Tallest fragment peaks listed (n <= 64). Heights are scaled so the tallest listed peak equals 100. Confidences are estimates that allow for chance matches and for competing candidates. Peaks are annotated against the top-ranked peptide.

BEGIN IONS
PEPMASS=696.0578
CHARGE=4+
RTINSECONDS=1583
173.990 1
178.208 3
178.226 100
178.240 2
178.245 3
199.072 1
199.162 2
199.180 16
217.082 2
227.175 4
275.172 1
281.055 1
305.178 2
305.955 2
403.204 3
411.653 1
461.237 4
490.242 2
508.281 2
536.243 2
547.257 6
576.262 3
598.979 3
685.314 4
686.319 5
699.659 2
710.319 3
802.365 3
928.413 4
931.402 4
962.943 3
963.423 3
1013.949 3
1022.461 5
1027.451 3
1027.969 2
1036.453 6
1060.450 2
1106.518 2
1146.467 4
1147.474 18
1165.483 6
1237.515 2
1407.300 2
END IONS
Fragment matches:
* 403.20 = y_5
* 490.24 = y_6 +S
* 547.26 = y_7 +G
* 710.32 = y_8 +Y
* 576.26 = b_16+++
* 928.41 = b_17++ +E
* 1036.45 = b_19++ +SE
* 1165.48 = b_11-NH3
* 963.42 = b_18-NH3++
* 1027.45 = b_19-H2O++
What it could be:
1) RPEQSYGSGYGGRTETESEYGSGGGGR 60%
2) none of these 40%
Neutral mass: 2780.202 Da

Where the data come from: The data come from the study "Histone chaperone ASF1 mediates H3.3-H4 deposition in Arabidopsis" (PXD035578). In terms of species, the sample is from Arabidopsis thaliana. Sample details: strain: Col-0; method: IP-MS, 140 min gradient, Orbitrap. Peptides were produced with trypsin as the protease. Fragmentation: HCD.